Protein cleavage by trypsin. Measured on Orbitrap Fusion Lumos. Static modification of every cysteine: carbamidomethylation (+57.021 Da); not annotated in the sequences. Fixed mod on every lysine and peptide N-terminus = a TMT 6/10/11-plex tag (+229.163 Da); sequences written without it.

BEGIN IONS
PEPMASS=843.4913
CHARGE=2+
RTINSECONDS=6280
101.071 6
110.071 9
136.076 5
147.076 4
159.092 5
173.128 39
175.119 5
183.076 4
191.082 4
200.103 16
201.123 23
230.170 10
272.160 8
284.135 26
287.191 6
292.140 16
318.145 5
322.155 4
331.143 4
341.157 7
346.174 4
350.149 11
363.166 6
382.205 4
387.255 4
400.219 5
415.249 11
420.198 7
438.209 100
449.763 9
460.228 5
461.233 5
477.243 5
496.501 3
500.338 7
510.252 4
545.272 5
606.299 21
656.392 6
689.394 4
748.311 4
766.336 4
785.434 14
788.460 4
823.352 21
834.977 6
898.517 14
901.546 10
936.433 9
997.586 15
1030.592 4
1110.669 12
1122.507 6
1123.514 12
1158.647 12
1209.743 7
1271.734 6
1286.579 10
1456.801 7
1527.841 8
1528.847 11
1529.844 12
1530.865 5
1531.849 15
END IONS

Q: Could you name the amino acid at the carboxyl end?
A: It is arginine (R).

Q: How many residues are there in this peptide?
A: Peptide length = 14 residues.

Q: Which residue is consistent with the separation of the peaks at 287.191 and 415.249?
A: The gap amounts to 128.058; the matching residue is glutamine (Q) at residue mass 128.059.

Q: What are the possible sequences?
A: GQIQEIVLVGGSTR 99%

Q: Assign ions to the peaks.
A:
101.071 immonium Q
175.119 y1
230.170 tag ion
287.191 b1
346.174 y3-NH3
387.255 a2
415.249 b2
477.243 y5
500.338 a3
656.392 b4
689.394 y7
785.434 b5
788.460 y8
834.977 p-NH3^2
898.517 b6
901.546 y9
997.586 b7
1030.592 y10
1110.669 b8
1158.647 y11
1209.743 b9
1271.734 y12